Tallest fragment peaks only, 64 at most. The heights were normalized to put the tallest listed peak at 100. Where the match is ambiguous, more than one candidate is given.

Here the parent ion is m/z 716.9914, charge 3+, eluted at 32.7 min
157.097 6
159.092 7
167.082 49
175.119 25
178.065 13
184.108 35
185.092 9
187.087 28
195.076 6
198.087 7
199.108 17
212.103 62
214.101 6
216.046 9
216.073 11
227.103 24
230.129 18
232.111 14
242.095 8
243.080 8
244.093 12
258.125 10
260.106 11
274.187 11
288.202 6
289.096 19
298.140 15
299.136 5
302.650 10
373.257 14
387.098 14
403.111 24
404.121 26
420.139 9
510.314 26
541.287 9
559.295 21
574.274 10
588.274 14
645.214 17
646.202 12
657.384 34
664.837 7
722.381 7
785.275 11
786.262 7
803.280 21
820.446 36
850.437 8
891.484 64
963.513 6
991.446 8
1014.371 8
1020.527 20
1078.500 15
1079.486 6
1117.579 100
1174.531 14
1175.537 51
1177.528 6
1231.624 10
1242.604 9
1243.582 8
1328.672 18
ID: QMC(cam)QDASPNPEAYFHVVR
Chance of being right: 0.99
Chemical formula: C92H137N27O29S2 | Calculated mass: 2147.9517 Da | Error: +0.3 ppm | Backbone bonds with an ion: 13 of 17 | Protein's organism: Echinococcus multilocularis
Ion assignments:
- 175.119: y(1)
- 274.187: y(2)
- 373.257: y(3)
- 510.314: y(4)
- 657.384: y(5)
- 820.446: y(6)
- 891.484: y(7)
- 1020.527: y(8)
- 1117.579: y(9)
- 559.295: y(9)++
- 1231.624: y(10)
- 1328.672: y(11)
- 664.837: y(11)++
- 260.106: b(2)
- 420.139: b(3)
- 242.095: b(2)-H2O
- 243.080: b(2)-NH3
- 403.111: b(3)-NH3
- 645.214: b(5)-H2O
- 646.202: b(5)-NH3
- 803.280: b(7)-H2O
- 1014.371: b(9)-H2O
- 232.111: a(2)
- 157.097: int(SP-CO)
- 167.082: int(SP-H2O)
- 184.108: int(PN-CO)
- 185.092: int(SP)
- 199.108: int(PE-CO)
- 212.103: int(PN)
- 227.103: int(PE)
- 244.093: int(QD)
- 289.096: int(C(cam)Q)
- 298.140: int(PEA)
- 299.136: int(SPN)
- 404.121: int(C(cam)QD)

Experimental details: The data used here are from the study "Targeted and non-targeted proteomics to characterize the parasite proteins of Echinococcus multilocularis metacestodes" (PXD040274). The sample was prepared from Echinococcus multilocularis. Conditions of this sample: material: metacestode vesicle tissue; method: nanoLC C18, Q Exactive, data-dependent label-free. The protease here was trypsin. MS2 fragmentation method: HCD.